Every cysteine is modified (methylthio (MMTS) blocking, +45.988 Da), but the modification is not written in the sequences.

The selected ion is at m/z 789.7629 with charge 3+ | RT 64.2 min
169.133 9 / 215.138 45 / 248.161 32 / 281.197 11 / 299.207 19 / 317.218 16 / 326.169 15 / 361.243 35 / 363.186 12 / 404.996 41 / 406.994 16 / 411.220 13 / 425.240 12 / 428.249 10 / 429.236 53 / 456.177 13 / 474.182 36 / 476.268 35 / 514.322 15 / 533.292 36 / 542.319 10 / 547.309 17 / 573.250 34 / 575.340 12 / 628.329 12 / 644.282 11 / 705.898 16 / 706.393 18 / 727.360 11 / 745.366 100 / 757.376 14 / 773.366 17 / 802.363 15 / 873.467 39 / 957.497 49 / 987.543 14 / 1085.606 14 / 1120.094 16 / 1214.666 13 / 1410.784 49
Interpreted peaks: {"y(3) +SEK": 363.186, "y(4) +L": 476.268, "y(5) +G": 533.292, "y(7) +PN(deam)": 745.366, "y(8) +K": 873.467, "y(10) +VI": 1085.606, "y(11) +E": 1214.666, "y(13) +PV": 1410.784, "y(13)(2+)": 705.898, "y(21)(2+)": 1120.094, "b(3) +KAV": 299.207, "b(4) +E": 428.249, "b(6) +EA": 628.329, "b(9) +NSK": 957.497, "y(7)-H2O": 727.360, "b(3)-H2O": 281.197, "b(4)-NH3": 411.220, "internal PVE": 326.169, "internal PVEV": 425.240}
Peptide: KAVEEANSKPVEVIKPN(deam)GLSEK
Posterior probability: 0.98
Alternatives: none
PTMs: deamidation on N17
Mass error: -1.0 ppm
Cleavages seen: 12 of 21
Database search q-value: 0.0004
Taxon: Saccharomyces cerevisiae
Order not fixed by the main ion series: A2-V3, E5-A6, N7-K9, P10-V11, V13-I14, P16-N17, S20-K22

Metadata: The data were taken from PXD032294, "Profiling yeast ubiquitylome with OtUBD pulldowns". The sample under study is from Saccharomyces cerevisiae. Conditions of this sample: material: whole cell lysate, affinity pulldown eluate; medium: YPD; time: mid-exponential phase. Digested with trypsin. Acquisition was done on Q Exactive.